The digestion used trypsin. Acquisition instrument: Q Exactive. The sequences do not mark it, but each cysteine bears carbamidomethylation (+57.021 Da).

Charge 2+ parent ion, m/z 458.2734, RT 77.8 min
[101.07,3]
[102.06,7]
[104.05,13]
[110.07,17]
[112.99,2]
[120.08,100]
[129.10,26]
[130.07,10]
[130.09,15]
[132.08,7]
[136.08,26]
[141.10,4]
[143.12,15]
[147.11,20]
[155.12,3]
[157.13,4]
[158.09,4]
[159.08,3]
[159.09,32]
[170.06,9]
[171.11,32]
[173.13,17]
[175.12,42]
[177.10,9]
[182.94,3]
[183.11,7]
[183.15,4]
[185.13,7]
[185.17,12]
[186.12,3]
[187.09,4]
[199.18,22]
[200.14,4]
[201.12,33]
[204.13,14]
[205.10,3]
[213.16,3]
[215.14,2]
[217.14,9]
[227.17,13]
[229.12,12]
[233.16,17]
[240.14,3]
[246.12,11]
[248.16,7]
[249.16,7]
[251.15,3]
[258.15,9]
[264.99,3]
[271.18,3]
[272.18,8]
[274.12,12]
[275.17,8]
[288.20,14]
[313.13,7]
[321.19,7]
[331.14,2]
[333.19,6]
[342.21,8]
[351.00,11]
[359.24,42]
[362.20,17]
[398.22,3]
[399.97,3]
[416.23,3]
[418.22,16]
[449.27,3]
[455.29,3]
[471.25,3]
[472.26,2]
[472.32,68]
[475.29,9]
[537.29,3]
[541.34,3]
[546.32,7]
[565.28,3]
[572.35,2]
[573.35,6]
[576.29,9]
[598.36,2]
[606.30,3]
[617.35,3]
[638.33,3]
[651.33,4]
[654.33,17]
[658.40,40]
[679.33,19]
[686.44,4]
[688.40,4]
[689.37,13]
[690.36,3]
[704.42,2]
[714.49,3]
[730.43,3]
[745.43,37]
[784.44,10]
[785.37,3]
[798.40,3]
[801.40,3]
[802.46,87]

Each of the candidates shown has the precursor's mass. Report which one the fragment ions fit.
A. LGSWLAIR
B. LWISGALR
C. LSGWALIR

Option A. Matching the b and y ions to the spectrum gives 9 for A, 4 for B and 7 for C.

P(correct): 99%
Peaks accounted for:
| m/z | ion |
|---|---|
| 143.12 | a2 |
| 158.09 | y1-NH3 |
| 159.09 | imm W |
| 171.11 | b2 |
| 175.12 | y1 |
| 240.14 | b3-H2O |
| 258.15 | b3 |
| 271.18 | y2-NH3 |
| 288.20 | y2 |
| 313.13 | internal GSW-H2O |
| 321.19 | y5-NH3^2 |
| 331.14 | internal GSW |
| 342.21 | y3-NH3 |
| 359.24 | y3 |
| 449.27 | precursor-H2O^2 |
| 472.32 | y4 |
| 658.40 | y5 |
| 745.43 | y6 |
| 784.44 | y7-H2O |
| 802.46 | y7 |